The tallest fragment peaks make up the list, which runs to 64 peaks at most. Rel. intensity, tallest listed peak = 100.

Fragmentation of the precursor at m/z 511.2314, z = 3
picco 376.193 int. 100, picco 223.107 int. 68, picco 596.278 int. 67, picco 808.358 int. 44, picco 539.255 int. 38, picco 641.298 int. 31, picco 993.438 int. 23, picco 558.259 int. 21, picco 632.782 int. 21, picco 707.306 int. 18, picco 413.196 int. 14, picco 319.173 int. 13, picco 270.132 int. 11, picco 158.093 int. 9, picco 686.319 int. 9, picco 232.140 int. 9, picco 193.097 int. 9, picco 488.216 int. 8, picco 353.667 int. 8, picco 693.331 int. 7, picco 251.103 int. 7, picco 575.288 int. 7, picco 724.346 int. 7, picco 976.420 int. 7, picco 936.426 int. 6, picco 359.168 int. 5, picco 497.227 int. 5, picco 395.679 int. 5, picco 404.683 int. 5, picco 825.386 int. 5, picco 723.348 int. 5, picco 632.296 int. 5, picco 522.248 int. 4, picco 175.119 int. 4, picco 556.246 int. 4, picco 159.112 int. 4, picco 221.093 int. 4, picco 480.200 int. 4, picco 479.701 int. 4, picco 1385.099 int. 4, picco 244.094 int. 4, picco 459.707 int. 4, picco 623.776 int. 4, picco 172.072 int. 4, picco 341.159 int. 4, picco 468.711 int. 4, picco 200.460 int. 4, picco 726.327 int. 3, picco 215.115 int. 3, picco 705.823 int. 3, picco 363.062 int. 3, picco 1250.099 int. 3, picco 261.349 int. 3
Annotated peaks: y(1) 175.119 | y(8) 936.426 | y(8)++ 468.711 | y(9) 993.438 | y(9)++ 497.227 | b(5) 539.255 | b(6) 596.278 | y(1)-NH3 158.093 | y(9)-NH3 976.420 | internal-GGG 172.072
Top hit: [Acetyl]-PVWGGGNKC[Carbamidomethyl]GAC[Carbamidomethyl]AR
Conf.: 60%
Not ruled out: anything else (prob. 40%)
Precursor neutral mass: 1530.672 Da

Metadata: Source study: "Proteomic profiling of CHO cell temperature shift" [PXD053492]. The sample was obtained from Cricetulus griseus. Sample details: strain: CHO-K1 (monoclonal antibody producing); material: cells; medium: SFM-II; treatment: temperature shift to 31 °C. enzyme=trypsin. Setup: Orbitrap Eclipse, HCD.